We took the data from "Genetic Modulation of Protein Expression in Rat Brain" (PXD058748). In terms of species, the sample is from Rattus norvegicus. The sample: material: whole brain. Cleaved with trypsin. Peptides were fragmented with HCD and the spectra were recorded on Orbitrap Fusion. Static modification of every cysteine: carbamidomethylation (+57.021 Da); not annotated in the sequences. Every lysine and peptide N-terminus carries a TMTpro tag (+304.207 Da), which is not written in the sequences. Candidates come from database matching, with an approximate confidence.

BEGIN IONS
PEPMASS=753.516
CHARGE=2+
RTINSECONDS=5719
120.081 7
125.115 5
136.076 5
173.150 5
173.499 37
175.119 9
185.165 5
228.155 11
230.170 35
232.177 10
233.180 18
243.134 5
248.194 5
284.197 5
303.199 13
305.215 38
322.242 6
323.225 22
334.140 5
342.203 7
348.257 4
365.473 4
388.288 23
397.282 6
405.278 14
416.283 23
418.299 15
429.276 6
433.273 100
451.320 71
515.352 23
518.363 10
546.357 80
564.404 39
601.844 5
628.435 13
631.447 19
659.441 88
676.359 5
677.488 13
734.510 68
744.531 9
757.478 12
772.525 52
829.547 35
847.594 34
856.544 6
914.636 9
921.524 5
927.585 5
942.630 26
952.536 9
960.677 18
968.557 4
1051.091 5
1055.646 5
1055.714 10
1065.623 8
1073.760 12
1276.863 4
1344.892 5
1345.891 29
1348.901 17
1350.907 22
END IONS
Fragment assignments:
- y1 +K, 451.320
- y2 +L, 564.404
- y3 +L, 677.488
- y4 +G, 734.510
- y5 +I, 847.594
- y6 +L, 960.677
- y7 +L, 1073.760
- b1 +Q, 433.273
- b2 +L, 546.357
- b3 +L, 659.441
- b4 +I, 772.525
- b5 +G, 829.547
- b6 +L, 942.630
- b7 +L, 1055.714
- a1, 405.278
- a2, 518.363
- a3, 631.447
- a4, 744.531
- a6, 914.636
- internal LIG, 284.197
- internal LLIG, 397.282
- tag ion, 305.215
Match: QLLIGLLK
Assignment confidence: firm
Calculated mass: 1505.0202 Da | Intensity explained: 62% | Backbone bonds with an ion: 7 of 7 | Protein match: Syndetin (Vps50, F1LSG8) | Precursor neutral mass: 1505.017 Da | Order not fixed by the main ion series: none